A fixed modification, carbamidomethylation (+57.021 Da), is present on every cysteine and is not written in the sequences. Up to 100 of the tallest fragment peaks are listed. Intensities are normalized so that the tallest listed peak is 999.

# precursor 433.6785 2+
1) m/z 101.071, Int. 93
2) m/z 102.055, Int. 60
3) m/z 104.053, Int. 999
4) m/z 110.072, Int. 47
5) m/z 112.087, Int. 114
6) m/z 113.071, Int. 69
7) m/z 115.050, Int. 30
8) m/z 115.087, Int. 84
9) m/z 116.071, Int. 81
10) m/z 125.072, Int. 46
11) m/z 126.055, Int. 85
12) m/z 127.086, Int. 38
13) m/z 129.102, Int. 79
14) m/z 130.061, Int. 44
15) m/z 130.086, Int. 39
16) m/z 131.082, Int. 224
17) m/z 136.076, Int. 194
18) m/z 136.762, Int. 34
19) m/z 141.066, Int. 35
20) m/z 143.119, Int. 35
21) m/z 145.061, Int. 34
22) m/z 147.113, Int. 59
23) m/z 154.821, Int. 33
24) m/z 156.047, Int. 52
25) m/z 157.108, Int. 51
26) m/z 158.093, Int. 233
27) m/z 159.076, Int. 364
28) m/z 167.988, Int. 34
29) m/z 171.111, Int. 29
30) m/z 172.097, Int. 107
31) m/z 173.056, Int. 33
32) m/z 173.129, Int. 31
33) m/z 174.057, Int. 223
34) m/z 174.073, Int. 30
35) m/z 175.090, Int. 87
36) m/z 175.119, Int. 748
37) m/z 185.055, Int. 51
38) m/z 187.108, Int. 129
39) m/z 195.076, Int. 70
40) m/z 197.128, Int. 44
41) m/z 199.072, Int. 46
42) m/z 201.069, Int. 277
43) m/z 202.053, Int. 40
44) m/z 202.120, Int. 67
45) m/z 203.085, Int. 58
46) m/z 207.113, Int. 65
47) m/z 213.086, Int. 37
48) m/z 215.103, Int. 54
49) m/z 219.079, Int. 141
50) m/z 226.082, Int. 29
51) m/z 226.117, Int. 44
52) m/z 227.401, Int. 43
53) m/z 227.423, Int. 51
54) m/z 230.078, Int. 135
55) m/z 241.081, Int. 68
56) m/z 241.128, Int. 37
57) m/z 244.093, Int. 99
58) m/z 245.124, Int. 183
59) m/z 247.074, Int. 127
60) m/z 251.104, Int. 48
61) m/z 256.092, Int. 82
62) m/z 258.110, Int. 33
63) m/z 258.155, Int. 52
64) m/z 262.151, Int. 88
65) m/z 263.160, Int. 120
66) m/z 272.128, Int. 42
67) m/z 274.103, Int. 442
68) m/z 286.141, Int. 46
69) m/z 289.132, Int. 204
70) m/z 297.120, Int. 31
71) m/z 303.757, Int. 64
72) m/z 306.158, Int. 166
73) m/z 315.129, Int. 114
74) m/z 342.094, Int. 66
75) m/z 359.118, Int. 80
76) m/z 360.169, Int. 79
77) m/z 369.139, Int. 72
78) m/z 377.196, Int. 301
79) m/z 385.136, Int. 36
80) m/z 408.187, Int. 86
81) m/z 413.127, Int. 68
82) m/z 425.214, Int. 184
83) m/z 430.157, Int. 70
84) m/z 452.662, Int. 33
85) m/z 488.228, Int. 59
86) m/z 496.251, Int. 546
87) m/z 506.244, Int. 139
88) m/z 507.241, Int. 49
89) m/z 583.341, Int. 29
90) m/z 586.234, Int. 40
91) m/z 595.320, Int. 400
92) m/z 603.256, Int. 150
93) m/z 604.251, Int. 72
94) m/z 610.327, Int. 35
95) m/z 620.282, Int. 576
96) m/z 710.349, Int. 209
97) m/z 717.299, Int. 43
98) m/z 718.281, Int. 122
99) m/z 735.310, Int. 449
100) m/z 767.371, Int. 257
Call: MDNEAMR - 0.99
Modified residues: none
Formula: C32H55N11O13S2
Calculated monoisotopic mass: 865.3422 Da
Precursor error: +0.3 ppm
Explained intensity: 41%
Species: Drosophila melanogaster
Assigned peaks:
102.055  Imm-E
104.053  Imm-M
112.087  Imm-R-NH3
157.108  y1-H2O
158.093  y1-NH3
175.119  y1
219.079  a2
247.074  b2
289.132  y2-NH3
297.120  int. NEA-H2O
306.158  y2
315.129  int. NEA
359.118  int. DNE
360.169  y3-NH3
377.196  y3
430.157  int. DNEA
488.228  y4-H2O
506.244  y4
603.256  y5-NH3
620.282  y5
717.299  y6-H2O
718.281  y6-NH3
735.310  y6

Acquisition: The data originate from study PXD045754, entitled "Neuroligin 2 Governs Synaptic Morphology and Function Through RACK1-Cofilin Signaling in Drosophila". Taxonomy: Drosophila melanogaster. Recorded for this sample: extract: affinity pull-down. Peptides were generated by digestion with trypsin. The mass spectrometer used was Q Exactive, with HCD as the fragmentation method.